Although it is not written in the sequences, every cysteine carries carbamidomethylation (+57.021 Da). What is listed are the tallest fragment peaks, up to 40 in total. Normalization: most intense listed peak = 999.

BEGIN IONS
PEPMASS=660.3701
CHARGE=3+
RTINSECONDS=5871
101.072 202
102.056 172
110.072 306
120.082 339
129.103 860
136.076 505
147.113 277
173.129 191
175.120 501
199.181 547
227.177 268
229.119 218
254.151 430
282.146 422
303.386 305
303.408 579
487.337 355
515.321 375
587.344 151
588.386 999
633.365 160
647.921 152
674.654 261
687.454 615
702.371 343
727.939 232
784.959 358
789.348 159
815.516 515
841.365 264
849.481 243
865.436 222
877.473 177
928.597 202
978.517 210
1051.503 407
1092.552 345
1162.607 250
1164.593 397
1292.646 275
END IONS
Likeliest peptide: (pyro)-QAVENCRPLLQVTAIKR
Probability correct: 0.99
PTMs: cyclisation to pyroglutamate on the N-terminus; Formula: C85H147N27O25S; Calculated mass: 1978.0782 Da; Cleavages seen: 11 of 16; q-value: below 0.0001; Taxon: Drosophila melanogaster; Residues whose order the peaks leave open: Q1-V3, P8-L9, A14-K16
Fragment annotation: y1 (175.12), y4 (487.34), y5 (588.39), y6 (687.45), y7 (815.52), y8 (928.60), y11++ (647.92), y12++ (727.94), y13++ (784.96), y14++ (849.48), b3 (282.15), b7 (841.37), b9 (1051.50), b10 (1164.59), b11 (1292.65), a3 (254.15), LL-CO internal (199.18), LL internal (227.18), VE internal (229.12), immonium Q (101.07), immonium E (102.06)

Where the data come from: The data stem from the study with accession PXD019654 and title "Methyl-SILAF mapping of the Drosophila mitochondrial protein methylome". The sample analysed here came from Drosophila melanogaster. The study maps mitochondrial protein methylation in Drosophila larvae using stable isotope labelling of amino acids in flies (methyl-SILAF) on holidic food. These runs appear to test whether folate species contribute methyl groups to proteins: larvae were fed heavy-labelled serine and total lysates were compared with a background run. The proteins had been digested by trypsin. The peptide ions were fragmented by HCD.